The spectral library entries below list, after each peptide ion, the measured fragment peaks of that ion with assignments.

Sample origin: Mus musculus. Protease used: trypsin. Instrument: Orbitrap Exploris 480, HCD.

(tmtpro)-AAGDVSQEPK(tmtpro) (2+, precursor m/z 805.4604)
	230.171 = 203
	233.181 = 48
	305.215 = 169 intact tag
	319.210 = 36
	348.257 = 101 a_1
	376.252 = 290 b_1
	387.238 = 29
	388.288 = 62
	393.259 = 37
	394.254 = 36
	419.294 = 27 a_2
	447.290 = 134 b_2
	451.321 = 114 y_1
	504.311 = 55 b_3
	547.374 = 39
	548.375 = 999 y_2
	618.335 = 26
	619.339 = 599 b_4
	659.407 = 99 y_3-H2O
	677.417 = 95 y_3
	690.413 = 33 a_5
	718.408 = 205 b_5
	787.428 = 43 b_6-H2O
	788.450 = 36 y_4-NH3
	822.467 = 54
	892.509 = 133 y_5
	905.505 = 47 a_7
	915.488 = 71 b_7-H2O
	933.500 = 161 b_7
	991.577 = 74 y_6
	1034.547 = 70 a_8
	1062.542 = 334 b_8
	1163.629 = 30 y_8
	1234.665 = 36 y_9
	1305.699 = 27
	1448.776 = 49
	1449.772 = 58
	1452.784 = 57
	1453.786 = 72
	1454.790 = 106
P(correct): 99%

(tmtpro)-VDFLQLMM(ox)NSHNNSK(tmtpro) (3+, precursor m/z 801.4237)
	101.072 = 129 imm(Q)
	110.072 = 754 imm(H)
	120.081 = 223 imm(F)
	136.076 = 221
	173.056 = 123
	225.099 = 113 internal-SH
	230.171 = 308
	233.181 = 150
	293.114 = 167
	305.215 = 301 intact tag
	336.120 = 253
	376.289 = 203 a_1
	388.288 = 132
	390.236 = 208
	404.283 = 357 b_1
	451.321 = 684 y_1
	452.253 = 159 y_5^2+
	454.265 = 130
	456.178 = 147
	499.184 = 166
	510.808 = 127
	519.312 = 644 b_2
	538.354 = 375 y_2
	564.406 = 117
	638.387 = 127 a_3
	652.397 = 493 y_3
	657.892 = 203
	666.381 = 924 b_3
	678.450 = 200
	749.414 = 147 y_4-NH3
	766.442 = 679 y_4
	779.466 = 747 b_4
	790.503 = 481
	879.529 = 115 a_5
	903.501 = 211 y_5
	907.525 = 999 b_5
	990.533 = 163 y_6
	1020.609 = 518 b_6
	1151.651 = 178 b_7
	1318.653 = 121 y_9-CH4SO
P(correct): 95%

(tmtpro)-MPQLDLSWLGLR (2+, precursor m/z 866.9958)
	110.072 = 231
	120.081 = 129
	159.092 = 189 imm(W)
	175.120 = 277 y_1
	226.119 = 170 internal-PQ
	230.171 = 140
	233.181 = 57
	305.215 = 375 intact tag
	328.199 = 56 y_3-NH3
	339.203 = 76 internal-PQL
	345.225 = 91 y_3
	408.261 = 383 a_1
	436.256 = 647 b_1
	451.321 = 96
	454.231 = 287 internal-PQLD
	458.309 = 73 y_4
	567.316 = 69 internal-PQLDL
	644.390 = 61 y_5
	661.368 = 83 b_3
	662.329 = 65
	731.423 = 97 y_6
	844.507 = 999 y_7
	889.481 = 139 b_5
	959.534 = 130 y_8
	1071.588 = 64 b_7-H2O
	1072.620 = 91 y_9
	1089.601 = 80 b_7
	1279.721 = 56 y_11-H2O
	1297.731 = 869 y_11
	1428.772 = 60
	1503.815 = 58
	1554.819 = 99
	1559.845 = 58
	1560.837 = 74
	1570.844 = 85
	1571.844 = 308
	1572.843 = 344
	1575.854 = 221
	1576.857 = 287
	1577.860 = 358
P(correct): 99%

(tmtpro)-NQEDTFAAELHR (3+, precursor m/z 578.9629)
	101.072 = 86 imm(Q)
	102.056 = 205 imm(E)
	110.072 = 693 imm(H)
	120.081 = 999 imm(F)
	136.076 = 113
	158.093 = 70 y_1-NH3
	175.119 = 507 y_1
	199.072 = 56 internal-DT-H2O
	217.082 = 61 internal-DT
	221.129 = 107
	227.067 = 57
	230.171 = 58
	241.082 = 62
	251.151 = 89 internal-LH
	252.146 = 98
	284.656 = 142
	295.152 = 126 y_2-NH3
	305.214 = 165 intact tag
	312.178 = 105 y_2
	381.258 = 94
	388.288 = 59
	419.258 = 419 b_1
	425.262 = 261 y_3
	436.284 = 189
	446.721 = 66
	451.320 = 84
	519.322 = 81 a_2
	530.290 = 59 b_2-NH3
	547.317 = 450 b_2
	554.305 = 189 y_4
	625.343 = 506 y_5
	676.360 = 153 b_3
	696.380 = 660 y_6
	791.387 = 390 b_4
	843.449 = 274 y_7
	848.408 = 60
	874.425 = 210 b_5-H2O
	892.436 = 200 b_5
	944.497 = 137 y_8
	1059.525 = 78 y_9
P(correct): 99%

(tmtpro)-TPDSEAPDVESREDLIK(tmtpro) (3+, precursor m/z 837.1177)
	213.087 = 113 internal-PD
	230.171 = 303
	233.181 = 105
	305.214 = 245 intact tag
	362.236 = 194
	378.267 = 226 a_1
	406.262 = 999 b_1
	429.162 = 89 internal-PDSE
	451.320 = 533 y_1
	500.199 = 90 internal-PDSEA
	564.405 = 180 y_2
	582.850 = 351 y_7^2+
	618.343 = 360 b_3
	677.490 = 327 y_3
	696.906 = 512 y_9^2+
	716.324 = 82
	802.947 = 141 y_11^2+
	834.419 = 278 b_5
	905.456 = 318 b_6
	916.929 = 279 b_14^2+
	946.503 = 439 y_14^2+
	1052.543 = 587 y_16^2+
	1103.066 = 76
	1117.537 = 212 b_8
	1164.695 = 80 y_7
	1168.101 = 91
	1174.106 = 75
	1174.604 = 250
	1176.607 = 234
	1215.517 = 84
	1235.678 = 78
	1237.686 = 95
	1392.804 = 99 y_9
	1427.593 = 90
	1604.884 = 175 y_11
	1675.922 = 81 y_12
	1736.880 = 88
	1946.948 = 76
	2187.055 = 75
	2199.095 = 104
P(correct): 99%

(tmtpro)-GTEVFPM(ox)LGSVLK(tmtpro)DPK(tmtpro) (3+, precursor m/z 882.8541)
	110.072 = 93
	120.081 = 145 imm(F)
	136.076 = 56
	175.119 = 51
	230.170 = 286
	232.177 = 32
	233.181 = 74
	245.096 = 73 internal-PM(ox)
	305.214 = 203 intact tag
	362.236 = 75 b_1
	376.252 = 33
	388.287 = 100
	404.283 = 35
	418.299 = 52
	451.320 = 248 y_1
	463.283 = 45 b_2
	547.371 = 70
	548.340 = 56 internal-K(tmtpro)D
	548.374 = 999 y_2
	564.332 = 37 a_3
	579.379 = 50
	592.327 = 286 b_3
	604.897 = 41 y_5^2+
	654.431 = 37 y_6^2+
	661.423 = 36 internal-LK(tmtpro)D
	663.401 = 203 y_3
	691.396 = 422 b_4
	810.470 = 157 a_5
	837.462 = 41
	838.465 = 562 b_5
	861.520 = 100 precursor-CH4SO^3+
	873.045 = 38
	904.544 = 62
	946.582 = 50
	1018.092 = 127
	1095.705 = 53 y_4
	1131.642 = 32 b_8-CH4SO
	1197.719 = 134
	1213.709 = 38
	1344.792 = 37
P(correct): 99%